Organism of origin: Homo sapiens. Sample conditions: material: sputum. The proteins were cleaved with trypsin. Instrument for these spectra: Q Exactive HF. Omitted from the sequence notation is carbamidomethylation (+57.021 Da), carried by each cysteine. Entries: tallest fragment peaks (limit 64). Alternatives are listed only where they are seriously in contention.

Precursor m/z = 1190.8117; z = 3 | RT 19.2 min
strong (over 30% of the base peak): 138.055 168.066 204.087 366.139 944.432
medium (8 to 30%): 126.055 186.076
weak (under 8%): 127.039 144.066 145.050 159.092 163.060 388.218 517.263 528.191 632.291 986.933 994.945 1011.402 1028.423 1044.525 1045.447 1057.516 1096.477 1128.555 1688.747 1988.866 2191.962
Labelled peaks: 138.055 is ox HexNAc fragment, 144.066 is ox HexNAc fragment, 159.092 is immonium W, 168.066 is ox HexNAc-2H2O, 186.076 is ox HexNAc-H2O, 204.087 is ox HexNAc, 366.139 is ox HexHexNAc, 388.218 is y4, 517.263 is y5, 528.191 is ox Hex2HexNAc, 632.291 is y6, 944.432 is y9, 994.945 is Y0^2, 1028.423 is b9-NH3, 1045.447 is b9, 1057.516 is y10, 1096.477 is Y1^2, 1128.555 is y11, 1688.747 is y16, 1988.866 is Y0, 2191.962 is Y1
Peptide candidates: {"WN[+1581.5551]NTGCQALPSQDEGPSK": 0.90}
Modified residues: an N-glycan of composition HexNAc3Hex6 on N2
Intensity explained: 93%